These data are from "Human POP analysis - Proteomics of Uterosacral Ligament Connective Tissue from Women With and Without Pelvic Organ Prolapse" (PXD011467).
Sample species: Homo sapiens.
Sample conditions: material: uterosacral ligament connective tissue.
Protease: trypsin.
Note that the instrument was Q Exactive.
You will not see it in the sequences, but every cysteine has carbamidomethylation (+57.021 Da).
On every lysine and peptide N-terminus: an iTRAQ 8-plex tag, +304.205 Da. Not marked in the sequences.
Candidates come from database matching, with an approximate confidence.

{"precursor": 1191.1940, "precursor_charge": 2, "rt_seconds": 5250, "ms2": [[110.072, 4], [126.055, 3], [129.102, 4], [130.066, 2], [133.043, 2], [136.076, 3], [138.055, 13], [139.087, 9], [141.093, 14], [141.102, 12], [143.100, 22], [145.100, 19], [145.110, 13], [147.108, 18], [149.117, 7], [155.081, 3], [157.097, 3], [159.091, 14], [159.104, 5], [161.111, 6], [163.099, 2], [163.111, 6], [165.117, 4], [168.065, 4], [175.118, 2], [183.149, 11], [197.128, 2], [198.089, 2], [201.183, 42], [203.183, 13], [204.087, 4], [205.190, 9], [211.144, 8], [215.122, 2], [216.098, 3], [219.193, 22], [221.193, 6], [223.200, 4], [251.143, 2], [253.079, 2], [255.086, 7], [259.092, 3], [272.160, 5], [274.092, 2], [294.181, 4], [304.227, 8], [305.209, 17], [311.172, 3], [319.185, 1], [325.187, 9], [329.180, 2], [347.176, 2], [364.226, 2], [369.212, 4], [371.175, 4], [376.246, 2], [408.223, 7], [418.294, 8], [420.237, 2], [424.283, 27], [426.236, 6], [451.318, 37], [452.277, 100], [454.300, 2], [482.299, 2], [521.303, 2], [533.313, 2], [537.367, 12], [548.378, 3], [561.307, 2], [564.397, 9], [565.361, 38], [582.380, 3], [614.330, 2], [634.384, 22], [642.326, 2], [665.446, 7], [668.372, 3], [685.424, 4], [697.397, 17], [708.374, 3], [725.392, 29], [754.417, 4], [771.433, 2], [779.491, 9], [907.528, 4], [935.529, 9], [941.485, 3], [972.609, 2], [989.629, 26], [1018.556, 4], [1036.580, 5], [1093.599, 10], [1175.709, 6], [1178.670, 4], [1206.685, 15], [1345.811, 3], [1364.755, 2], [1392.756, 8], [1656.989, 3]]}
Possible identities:
1) FICPLTGLWPINTLK (99%)
From protein: Beta-2-glycoprotein 1 (APOH, P02749)
Location: 64-78
Protein's organism: Homo sapiens
Assignments: Imm-C(cam) at 133.043, Imm-W at 159.091, int(PL-CO) at 183.149, int(NT-H2O) at 198.089, int(PL) at 211.144, int(NT) at 216.098, int(LTG) at 272.160, cleaved tag at 305.209, int(INT-H2O) at 311.172, int(PIN) at 325.187, int(INT) at 329.180, int(PLTG) at 369.212, int(ICP) at 371.175, a1 at 424.283, int(PINT) at 426.236, y1 at 451.318, b1 at 452.277, int(PLTGL) at 482.299, a2 at 537.367, y2 at 564.397, b2 at 565.361, y3 at 665.446, int(PLTGLW) at 668.372, a3 at 697.397, b3 at 725.392, y4 at 779.491, b5 at 935.529, y6-NH3 at 972.609, y6 at 989.629, b6-H2O at 1018.556, b6 at 1036.580, b7 at 1093.599, y7 at 1175.709, b8 at 1206.685, y9 at 1345.811, b9 at 1392.756, y12 at 1656.989